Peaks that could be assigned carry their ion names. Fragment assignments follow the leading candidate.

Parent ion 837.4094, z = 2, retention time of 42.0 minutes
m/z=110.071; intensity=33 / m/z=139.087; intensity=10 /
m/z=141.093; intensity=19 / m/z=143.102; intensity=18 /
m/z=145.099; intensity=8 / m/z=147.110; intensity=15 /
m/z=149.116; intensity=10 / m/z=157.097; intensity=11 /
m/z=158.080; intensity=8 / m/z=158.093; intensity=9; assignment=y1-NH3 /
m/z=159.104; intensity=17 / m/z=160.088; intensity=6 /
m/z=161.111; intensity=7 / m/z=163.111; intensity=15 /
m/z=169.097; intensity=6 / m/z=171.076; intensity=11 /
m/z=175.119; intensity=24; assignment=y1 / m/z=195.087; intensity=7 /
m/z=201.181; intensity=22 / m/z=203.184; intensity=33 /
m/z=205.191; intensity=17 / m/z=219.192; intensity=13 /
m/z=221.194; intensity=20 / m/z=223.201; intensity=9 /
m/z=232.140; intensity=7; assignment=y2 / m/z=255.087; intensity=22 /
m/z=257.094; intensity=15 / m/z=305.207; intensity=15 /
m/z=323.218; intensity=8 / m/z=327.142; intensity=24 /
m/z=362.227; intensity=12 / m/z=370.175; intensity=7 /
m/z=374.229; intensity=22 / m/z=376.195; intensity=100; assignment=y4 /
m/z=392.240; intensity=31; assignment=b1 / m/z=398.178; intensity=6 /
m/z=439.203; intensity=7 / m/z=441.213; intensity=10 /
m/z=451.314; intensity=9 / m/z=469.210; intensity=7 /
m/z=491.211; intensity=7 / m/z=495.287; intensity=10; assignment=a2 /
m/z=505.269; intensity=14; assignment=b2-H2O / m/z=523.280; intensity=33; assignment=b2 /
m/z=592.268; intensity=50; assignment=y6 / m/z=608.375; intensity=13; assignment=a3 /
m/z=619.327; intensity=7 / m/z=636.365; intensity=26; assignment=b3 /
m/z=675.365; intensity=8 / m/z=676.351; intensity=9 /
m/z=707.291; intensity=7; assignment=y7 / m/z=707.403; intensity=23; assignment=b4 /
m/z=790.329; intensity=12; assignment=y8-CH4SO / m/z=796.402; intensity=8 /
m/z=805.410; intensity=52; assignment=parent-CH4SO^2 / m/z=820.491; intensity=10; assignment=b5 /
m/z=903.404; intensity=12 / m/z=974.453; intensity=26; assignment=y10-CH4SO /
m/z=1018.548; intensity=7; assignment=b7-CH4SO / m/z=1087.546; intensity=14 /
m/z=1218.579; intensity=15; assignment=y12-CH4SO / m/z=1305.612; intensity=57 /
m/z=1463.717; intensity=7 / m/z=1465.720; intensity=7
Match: (itraq8)-SMIALM(ox)DTDGSGR
Match confidence: 99%
Mods: an iTRAQ 8-plex tag on the N-terminus and oxidation on M6
Elemental formula: C60[13C]7H116N19[15N]O25S2
Theoretical neutral mass: 1672.8067 Da
Intensity explained: 43%
Bond coverage: 10 of 12
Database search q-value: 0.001
Order not fixed by the main ion series: T8-D9, G10-S11

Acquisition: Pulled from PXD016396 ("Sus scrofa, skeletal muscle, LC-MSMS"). Sampled organism(s): Sus scrofa domesticus. Conditions of this sample: run type: fraction series; strain: Duroc x Landrace x Large White crossbred; material: longissimus dorsi skeletal muscle; multiplexed diets: control (1.31% lysine), lysine deficiency (0.83% lysine), lysine rescue, pooled reference; fraction: 12. Cleavage enzyme: trypsin. Instrument: Orbitrap Fusion; fragmentation: HCD.